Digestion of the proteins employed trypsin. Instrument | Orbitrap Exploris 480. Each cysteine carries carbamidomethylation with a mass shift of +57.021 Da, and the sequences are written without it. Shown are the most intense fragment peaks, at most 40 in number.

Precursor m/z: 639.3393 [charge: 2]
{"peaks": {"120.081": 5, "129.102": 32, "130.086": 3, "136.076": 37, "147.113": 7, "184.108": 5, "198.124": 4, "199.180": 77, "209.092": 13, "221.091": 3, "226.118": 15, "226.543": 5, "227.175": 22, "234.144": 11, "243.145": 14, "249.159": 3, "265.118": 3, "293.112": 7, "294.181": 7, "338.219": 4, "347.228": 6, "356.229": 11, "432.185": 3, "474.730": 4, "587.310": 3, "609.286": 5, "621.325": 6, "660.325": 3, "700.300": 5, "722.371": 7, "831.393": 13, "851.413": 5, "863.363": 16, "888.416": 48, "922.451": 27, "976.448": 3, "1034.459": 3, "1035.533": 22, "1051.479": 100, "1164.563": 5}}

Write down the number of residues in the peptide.
Its length is 11 residues.

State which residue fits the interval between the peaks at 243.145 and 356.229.
The gap comes to 113.084. The residue that fits is leucine or isoleucine (L/I), residue mass 113.084.

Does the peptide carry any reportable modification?
None to report.

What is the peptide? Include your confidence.
  NKIAELGEEFK (confidence 0.99)

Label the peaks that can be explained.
{"120.081": "immonium F", "129.102": "y1-H2O", "130.086": "y1-NH3", "147.113": "y1", "226.118": "b2-NH3", "243.145": "b2", "294.181": "y2", "338.219": "b3-H2O", "356.229": "b3", "609.286": "y5", "722.371": "y6", "851.413": "y7", "922.451": "y8", "1035.533": "y9"}

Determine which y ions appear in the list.
y1, y2, y5, y6, y7, y8 and y9.

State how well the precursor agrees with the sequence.
theoretical_mz=639.3404; error=-1.8 ppm.